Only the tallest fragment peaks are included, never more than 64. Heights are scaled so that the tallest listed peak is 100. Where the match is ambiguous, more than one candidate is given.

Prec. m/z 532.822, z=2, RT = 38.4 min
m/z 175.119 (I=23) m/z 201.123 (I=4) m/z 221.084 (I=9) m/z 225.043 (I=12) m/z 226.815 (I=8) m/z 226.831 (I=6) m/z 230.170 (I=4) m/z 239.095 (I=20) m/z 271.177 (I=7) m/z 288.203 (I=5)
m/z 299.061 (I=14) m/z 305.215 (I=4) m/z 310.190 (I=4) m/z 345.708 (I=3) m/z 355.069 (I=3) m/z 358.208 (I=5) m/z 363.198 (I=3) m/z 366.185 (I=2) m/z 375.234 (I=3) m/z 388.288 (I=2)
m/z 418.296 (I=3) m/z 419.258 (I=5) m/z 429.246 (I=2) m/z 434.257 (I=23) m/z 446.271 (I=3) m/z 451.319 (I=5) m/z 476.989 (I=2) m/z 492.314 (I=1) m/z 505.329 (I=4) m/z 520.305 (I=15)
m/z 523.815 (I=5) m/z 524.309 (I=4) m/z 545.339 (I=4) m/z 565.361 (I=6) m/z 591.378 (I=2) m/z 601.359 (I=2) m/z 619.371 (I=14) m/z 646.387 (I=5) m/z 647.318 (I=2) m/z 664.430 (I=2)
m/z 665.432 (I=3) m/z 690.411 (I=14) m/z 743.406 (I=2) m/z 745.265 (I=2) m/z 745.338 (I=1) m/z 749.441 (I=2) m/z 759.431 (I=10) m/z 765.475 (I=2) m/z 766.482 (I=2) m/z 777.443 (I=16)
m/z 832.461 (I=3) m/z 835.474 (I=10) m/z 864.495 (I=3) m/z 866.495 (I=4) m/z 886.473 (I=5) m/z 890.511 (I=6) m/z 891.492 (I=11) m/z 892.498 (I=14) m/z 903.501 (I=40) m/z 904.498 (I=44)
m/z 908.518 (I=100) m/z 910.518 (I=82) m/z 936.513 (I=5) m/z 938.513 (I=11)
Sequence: (+304.21)-NTVASIR 0.99
Mods: a TMTpro tag on the N-terminus; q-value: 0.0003; Species: Bdellovibrio bacteriovorus; Neutral mass: 1063.629 Da; Residues whose order the peaks leave open: none
Peak labels: 175.119 = y1 +R; 288.203 = y2 +I; 375.234 = y3 +S; 446.271 = y4 +A; 545.339 = y5 +V; 646.387 = y6 +T; 419.258 = b1 +(+304.21)-N; 520.305 = b2 +T; 619.371 = b3 +V; 690.411 = b4 +A; 777.443 = b5 +S; 271.177 = y2-NH3; 358.208 = y3-NH3; 429.246 = y4-NH3; 601.359 = b3-H2O; 759.431 = b5-H2O; 492.314 = a2; 591.378 = a3; 749.441 = a5; 523.815 = prec-H2O++; 524.309 = prec-NH3++; 305.215 = tag ion

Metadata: This sample is of Bdellovibrio bacteriovorus HD100 origin. Sample details: strain: HD100 and K-12 MG1655; material: cell pellet; genotype: wild type; medium: Ca/HEPES buffer. The enzyme used for digestion was trypsin. Data were collected on Orbitrap Fusion Lumos.